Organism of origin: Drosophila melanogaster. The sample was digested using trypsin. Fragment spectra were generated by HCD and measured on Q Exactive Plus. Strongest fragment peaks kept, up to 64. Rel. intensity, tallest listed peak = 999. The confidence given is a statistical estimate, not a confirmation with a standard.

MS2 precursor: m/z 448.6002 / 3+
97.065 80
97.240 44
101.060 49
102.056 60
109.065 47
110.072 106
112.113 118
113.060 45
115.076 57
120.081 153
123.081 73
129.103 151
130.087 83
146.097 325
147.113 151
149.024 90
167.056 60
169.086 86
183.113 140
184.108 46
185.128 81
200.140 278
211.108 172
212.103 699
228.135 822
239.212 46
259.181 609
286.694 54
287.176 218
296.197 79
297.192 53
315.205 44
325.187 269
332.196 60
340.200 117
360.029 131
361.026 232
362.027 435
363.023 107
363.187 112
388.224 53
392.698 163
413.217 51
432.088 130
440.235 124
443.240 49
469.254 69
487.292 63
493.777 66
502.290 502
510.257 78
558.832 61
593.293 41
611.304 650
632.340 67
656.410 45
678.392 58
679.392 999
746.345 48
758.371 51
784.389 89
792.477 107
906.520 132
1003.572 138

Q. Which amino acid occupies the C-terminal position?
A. Residue: arginine (R).

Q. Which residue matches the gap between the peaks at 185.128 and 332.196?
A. A residue mass of 147.068, that of phenylalanine (F), matches the observed gap of 147.068.

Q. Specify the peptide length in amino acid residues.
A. Residue count: 11.

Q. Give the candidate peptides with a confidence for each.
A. LNIPNIPLHFR[+10.0083]
Certainty: firm, 99%

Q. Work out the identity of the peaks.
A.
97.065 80 unassigned
97.240 44 unassigned
101.060 49 unassigned
102.056 60 unassigned
109.065 47 unassigned
110.072 106 immonium H
112.113 118 unassigned
113.060 45 unassigned
115.076 57 unassigned
120.081 153 immonium F
123.081 73 unassigned
129.103 151 unassigned
130.087 83 unassigned
146.097 325 unassigned
147.113 151 unassigned
149.024 90 unassigned
167.056 60 unassigned
169.086 86 unassigned
183.113 140 unassigned
184.108 46 unassigned
185.128 81 y1
200.140 278 a2
211.108 172 b2-NH3
212.103 699 unassigned
228.135 822 b2
239.212 46 unassigned
259.181 609 unassigned
286.694 54 unassigned
287.176 218 unassigned
296.197 79 unassigned
297.192 53 unassigned
315.205 44 unassigned
325.187 269 internal-NIP
332.196 60 y2
340.200 117 y5++
360.029 131 unassigned
361.026 232 unassigned
362.027 435 unassigned
363.023 107 unassigned
363.187 112 unassigned
388.224 53 y6-NH3++
392.698 163 unassigned
413.217 51 unassigned
432.088 130 unassigned
440.235 124 unassigned
443.240 49 unassigned
469.254 69 y3
487.292 63 unassigned
493.777 66 y8-NH3++
502.290 502 y8++
510.257 78 unassigned
558.832 61 y9++
593.293 41 unassigned
611.304 650 unassigned
632.340 67 unassigned
656.410 45 unassigned
678.392 58 unassigned
679.392 999 y5
746.345 48 unassigned
758.371 51 unassigned
784.389 89 unassigned
792.477 107 y6
906.520 132 y7
1003.572 138 y8

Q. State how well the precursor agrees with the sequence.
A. Calculation gives m/z 448.5989, hence an error of +2.9 ppm.

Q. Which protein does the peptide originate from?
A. PAT complex subunit CCDC47 (CG17593, Q8SZL8), residues 124 to 134; it is shared, with other genes numbering 1.

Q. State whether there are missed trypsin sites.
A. Zero.